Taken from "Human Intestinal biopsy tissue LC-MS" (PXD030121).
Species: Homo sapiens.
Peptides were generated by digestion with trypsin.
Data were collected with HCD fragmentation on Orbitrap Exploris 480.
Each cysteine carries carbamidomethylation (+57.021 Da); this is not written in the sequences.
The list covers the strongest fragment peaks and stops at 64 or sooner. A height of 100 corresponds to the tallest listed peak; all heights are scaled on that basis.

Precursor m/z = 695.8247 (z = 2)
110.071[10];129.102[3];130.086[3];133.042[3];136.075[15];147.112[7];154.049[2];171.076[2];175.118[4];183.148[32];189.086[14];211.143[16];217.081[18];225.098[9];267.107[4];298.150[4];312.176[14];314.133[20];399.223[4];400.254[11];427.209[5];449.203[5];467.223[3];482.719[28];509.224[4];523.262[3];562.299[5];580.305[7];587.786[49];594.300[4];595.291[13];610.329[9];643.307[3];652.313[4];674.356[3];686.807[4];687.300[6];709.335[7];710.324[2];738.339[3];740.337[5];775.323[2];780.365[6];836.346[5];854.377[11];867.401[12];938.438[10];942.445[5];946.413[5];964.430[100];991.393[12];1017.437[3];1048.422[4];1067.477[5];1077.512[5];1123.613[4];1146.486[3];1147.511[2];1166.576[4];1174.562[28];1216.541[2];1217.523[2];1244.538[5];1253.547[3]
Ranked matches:
  SEPIPESNDGPVK and a sodium ion in place of a proton (+21.982 Da), position not fixed by the fragments 0.90
Source protein: Protein disulfide-isomerase A3 (PDIA3, P30101) | Neutral mass: 1389.635 Da
Peak labels: 129.102 -> y1-H2O+, 130.086 -> y1-NH3+, 147.112 -> y1+, 183.148 -> internal PI-CO, 189.086 -> a2+, 211.143 -> internal PI, 217.081 -> b2+, 314.133 -> b3+, 400.254 -> y4+, 482.719 -> y9++, 587.786 -> y11++, 643.307 -> y12-H2O++, 652.313 -> y12++, 738.339 -> y7+, 740.337 -> b7+, 854.377 -> b8+, 946.413 -> y9-H2O+, 964.430 -> y9+, 991.393 -> b9+, 1048.422 -> b10+, 1077.512 -> y10+, 1174.562 -> y11+, 1216.541 -> a12+, 1244.538 -> b12+